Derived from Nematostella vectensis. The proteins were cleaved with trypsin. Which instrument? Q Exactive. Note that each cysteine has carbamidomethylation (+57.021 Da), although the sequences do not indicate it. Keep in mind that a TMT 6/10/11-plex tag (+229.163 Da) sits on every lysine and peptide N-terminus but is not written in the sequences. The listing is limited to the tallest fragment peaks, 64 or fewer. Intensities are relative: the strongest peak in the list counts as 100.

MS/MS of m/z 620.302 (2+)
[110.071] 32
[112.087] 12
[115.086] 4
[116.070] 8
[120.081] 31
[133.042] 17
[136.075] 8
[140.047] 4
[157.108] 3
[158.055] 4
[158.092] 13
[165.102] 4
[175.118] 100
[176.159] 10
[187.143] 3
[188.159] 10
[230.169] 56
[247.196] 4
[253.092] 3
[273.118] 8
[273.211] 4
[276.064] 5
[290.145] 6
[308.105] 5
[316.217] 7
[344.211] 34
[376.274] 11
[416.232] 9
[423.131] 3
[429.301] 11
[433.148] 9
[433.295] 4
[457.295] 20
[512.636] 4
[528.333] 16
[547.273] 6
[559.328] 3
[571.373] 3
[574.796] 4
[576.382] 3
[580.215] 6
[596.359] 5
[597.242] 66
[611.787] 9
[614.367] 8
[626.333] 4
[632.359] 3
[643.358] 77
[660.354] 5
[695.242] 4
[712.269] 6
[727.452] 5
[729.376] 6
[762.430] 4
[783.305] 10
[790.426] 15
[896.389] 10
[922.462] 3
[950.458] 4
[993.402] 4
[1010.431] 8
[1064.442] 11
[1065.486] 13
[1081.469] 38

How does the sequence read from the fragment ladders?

The neutral mass of the precursor (m/z 620.302, 2+) is 1238.589 Da.

From a start of water plus a proton (19.018), the y ions read from the C-terminal end:
y1 175.118: +156.100 = R
y2 290.145: +115.027 = D
y4 597.242: +307.097 = a gap (could be C(+57.02) + F, in either order)
y5 712.269: +115.027 = D
y6 783.305: +71.036 = A
y7 896.389: +113.084 = L/I
Interval from the last y ion to the full peptide (MH+): 343.21 = N with the terminal +229.16

b series, read from the N-terminus, starting from a proton (1.007):
b1 344.211: +343.204 = N with the terminal +229.16
b2 457.295: +113.084 = L/I
b3 528.333: +71.038 = A
b4 643.358: +115.025 = D
b5 790.426: +147.068 = F
b6 950.458: +160.032 = C(+57.02)
b7 1065.486: +115.028 = D
From the last b ion to the whole peptide (MH+ - H2O): 156.10 = R

The peptide in the match is NLADFCDR, at 1238.592 Da by calculation. Telling L from I takes more than these masses.

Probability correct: 99%
Labelled peaks:
- 175.12: y1
- 290.15: y2
- 597.24: y4
- 712.27: y5
- 783.31: y6
- 896.39: y7
- 344.21: b1
- 457.30: b2
- 528.33: b3
- 643.36: b4
- 790.43: b5
- 950.46: b6
- 1065.49: b7
- 157.11: y1-H2O
- 158.09: y1-NH3
- 273.12: y2-NH3
- 433.15: y3-NH3
- 580.22: y4-NH3
- 695.24: y5-NH3
- 626.33: b4-NH3
- 316.22: a1
- 429.30: a2
- 762.43: a5
- 922.46: a6
- 611.79: precursor-NH3++
- 276.06: internal CD
- 308.11: internal FC
- 423.13: internal DFC
- 112.09: Imm-R-NH3
- 120.08: Imm-F
- 133.04: Imm-C(cam)
- 230.17: whole tag